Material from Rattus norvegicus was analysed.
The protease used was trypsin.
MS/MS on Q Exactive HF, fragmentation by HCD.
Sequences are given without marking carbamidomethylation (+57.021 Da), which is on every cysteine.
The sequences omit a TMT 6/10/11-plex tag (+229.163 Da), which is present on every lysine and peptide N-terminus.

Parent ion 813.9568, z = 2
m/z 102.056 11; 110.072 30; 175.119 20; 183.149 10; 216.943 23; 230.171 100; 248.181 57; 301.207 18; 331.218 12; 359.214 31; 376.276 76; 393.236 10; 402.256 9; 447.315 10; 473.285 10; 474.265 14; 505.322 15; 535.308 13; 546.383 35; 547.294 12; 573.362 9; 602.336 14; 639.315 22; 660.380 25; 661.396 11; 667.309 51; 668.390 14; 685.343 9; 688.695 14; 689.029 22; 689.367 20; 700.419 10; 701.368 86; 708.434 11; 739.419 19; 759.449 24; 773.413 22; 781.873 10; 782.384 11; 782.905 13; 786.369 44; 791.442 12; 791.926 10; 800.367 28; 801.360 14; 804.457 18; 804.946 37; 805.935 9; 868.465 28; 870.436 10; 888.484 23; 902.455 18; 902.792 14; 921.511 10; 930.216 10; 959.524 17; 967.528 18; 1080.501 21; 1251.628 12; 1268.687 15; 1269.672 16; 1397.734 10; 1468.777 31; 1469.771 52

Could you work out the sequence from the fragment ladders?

A neutral mass of 1625.899 Da follows from the precursor at m/z 813.9568 with charge 2+.

y series, read from the C-terminus, starting from water plus a proton (19.018):
y1 376.276: +357.258 = K(+229.16)
y2 505.322: +129.046 = E
y3 668.390: +163.068 = Y
y4 739.419: +71.029 = A
y5 868.465: +129.046 = E
y6 967.528: +99.063 = V
y? 1268.687: +301.159 = a gap of unknown composition
Whole peptide (MH+) minus the last y ion: 358.22 = E with the terminal +229.16

With a proton (1.007) as the starting point, the b ladder from the N-terminus reads:
b1 359.214: +358.207 = E with the terminal +229.16
b3 547.294: +188.080 = possibly G + M, or S + T
b4 660.380: +113.086 = L/I
b5 759.449: +99.069 = V
b6 888.484: +129.035 = E
b7 959.524: +71.040 = A
b9 1251.628: +292.104 = possibly E + Y
Step from the last b ion to MH+ less water: 357.27 = K(+229.16)

Combined: E(188.080 Da)LVEAYEK. These steps give only the mass of each gap. Mass does not tell L from I, so L stands for either.

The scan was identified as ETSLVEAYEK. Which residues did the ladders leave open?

- TS: calculated 188.080, observed 188.080
The whole peptide comes to 1625.892 Da, against 1625.899 measured.

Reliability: 99%
Assigned peaks: 376.276 y1; 505.322 y2; 668.390 y3; 739.419 y4; 868.465 y5; 967.528 y6; 1268.687 y9; 359.214 b1; 547.294 b3; 660.380 b4; 759.449 b5; 888.484 b6; 959.524 b7; 1251.628 b9; 331.218 a1; 804.946 prec-H2O^2; 102.056 E immonium; 230.171 cleaved tag